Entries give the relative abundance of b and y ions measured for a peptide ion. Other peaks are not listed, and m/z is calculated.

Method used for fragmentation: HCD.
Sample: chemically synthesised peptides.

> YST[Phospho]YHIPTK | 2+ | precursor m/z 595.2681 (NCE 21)
147.1128,150 <y1>
248.1605,30 <y2>
251.1026,140 <b2>
345.2133,1000 <y3>
432.1166,150 <b3>
458.2973,220 <y4>
470.2204,140 <y7(2+)>
513.7365,310 <y8(2+)>
732.2389,200 <b5>
758.4196,230 <y6>
845.3229,790 <b6>
939.4335,90 <y7>
1026.4656,130 <y8>
1043.4233,100 <b8>

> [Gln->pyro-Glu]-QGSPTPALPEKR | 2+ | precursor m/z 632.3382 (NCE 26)
175.1190,70 <y1>
303.2139,190 <y2>
353.1456,60 <b4>
405.7452,540 <y7(2+)>
432.2565,10 <y3>
454.1932,400 <b5>
504.7955,170 <y9(2+)>
529.3093,680 <y4>
548.3115,60 <y10(2+)>
551.2460,20 <b6>
622.2831,260 <b7>
642.3933,160 <y5>
713.4304,70 <y6>
735.3672,90 <b8>
810.4832,1000 <y7>
911.5309,50 <y8>

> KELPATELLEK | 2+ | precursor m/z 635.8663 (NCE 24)
147.1128,110 <y1>
258.1448,130 <b2>
276.1554,90 <y2>
371.2289,580 <b3>
389.2395,40 <y3>
441.7502,20 <b8(2+)>
450.7555,70 <y8(2+)>
468.2816,10 <b4>
498.2922,20 <b9(2+)>
502.3235,70 <y4>
507.2975,100 <y9(2+)>
539.3188,20 <b5>
562.8135,20 <b10(2+)>
631.3661,60 <y5>
732.4138,40 <y6>
769.4091,50 <b7>
803.4509,50 <y7>
882.4931,70 <b8>
900.5037,1000 <y8>
995.5771,90 <b9>
1013.5878,370 <y9>
1124.6198,130 <b10>
1142.6304,380 <y10>

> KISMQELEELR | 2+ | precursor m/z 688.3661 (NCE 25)
175.1190,120 <y1>
242.1863,270 <b2>
288.2030,370 <y2>
329.2183,70 <b3>
417.2456,110 <y3>
460.2588,90 <b4>
546.2882,100 <y4>
567.7766,10 <y9(2+)>
588.3174,50 <b5>
624.3187,70 <y10(2+)>
659.3723,140 <y5>
717.3600,60 <b6>
788.4149,180 <y6>
830.4440,50 <b7>
916.4734,220 <y7>
959.4866,60 <b8>
1047.5139,130 <y8>
1088.5293,180 <b9>
1134.5459,1000 <y9>
1201.6133,30 <b10>
1247.6300,280 <y10>

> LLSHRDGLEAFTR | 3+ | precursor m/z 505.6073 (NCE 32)
175.1190,30 <y1>
227.1754,50 <b2>
276.1666,20 <y2>
390.2116,20 <b7(2+)>
423.2350,30 <y3>
494.2722,90 <y4>
511.2749,10 <b9(2+)>
532.7778,40 <y9(2+)>
601.3073,110 <y10(2+)>
623.3148,60 <y5>
644.8233,1000 <y11(2+)>
701.3653,300 <y12(2+)>
793.4203,30 <y7>
908.4472,30 <y8>

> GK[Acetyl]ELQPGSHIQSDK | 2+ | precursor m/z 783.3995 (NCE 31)
147.1128,20 <y1>
228.1343,370 <b2>
262.1397,10 <y2>
349.1718,50 <y3>
357.1768,480 <b3>
470.2609,170 <b4>
477.2303,60 <y4>
484.7434,40 <y9(2+)>
590.3144,60 <y5>
598.3195,40 <b5>
669.8361,10 <y12(2+)>
727.3734,40 <y6>
814.4053,30 <y7>
968.4796,1000 <y9>
1089.5687,10 <b10>
1096.5382,40 <y10>
1209.6222,90 <y11>
1217.6273,10 <b11>
1338.6648,60 <y12>

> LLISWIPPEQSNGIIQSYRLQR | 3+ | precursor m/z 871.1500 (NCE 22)
227.1754,60 <b2>
340.2595,20 <b3>
427.2915,20 <b4>
613.3708,120 <b5>
726.4549,150 <b6>
894.9712,30 <y15(2+)>
943.4976,1000 <y16(2+)>
1000.0396,170 <y17(2+)>
1093.0792,60 <y18(2+)>
1136.5953,90 <y19(2+)>
1193.1373,30 <y20(2+)>

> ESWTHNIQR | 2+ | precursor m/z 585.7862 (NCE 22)
175.1190,260 <y1>
303.1775,180 <y2>
334.1854,200 <y5(2+)>
384.7092,250 <y6(2+)>
403.1612,50 <b3>
416.2616,130 <y3>
477.7488,1000 <y7(2+)>
504.2089,140 <b4>
521.2649,800 <y8(2+)>
530.3045,530 <y4>
641.2678,130 <b5>
667.3634,810 <y5>
755.3107,30 <b6>
768.4111,660 <y6>
868.3948,120 <b7>
954.4904,110 <y7>
996.4534,130 <b8>

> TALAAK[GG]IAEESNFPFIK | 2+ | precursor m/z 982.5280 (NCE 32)
147.1128,120 <y1>
173.0921,260 <b2>
260.1969,180 <y2>
286.1761,430 <b3>
357.2133,350 <b4>
428.2504,150 <b5>
504.3181,890 <y4>
651.3865,160 <y5>
670.3882,220 <b6>
765.4294,100 <y6>
852.4614,300 <y7>
981.5040,200 <y8>
1110.5466,400 <y9>
1181.5837,1000 <y10>
1294.6677,680 <y11>
1536.8057,180 <y12>
1607.8428,140 <y13>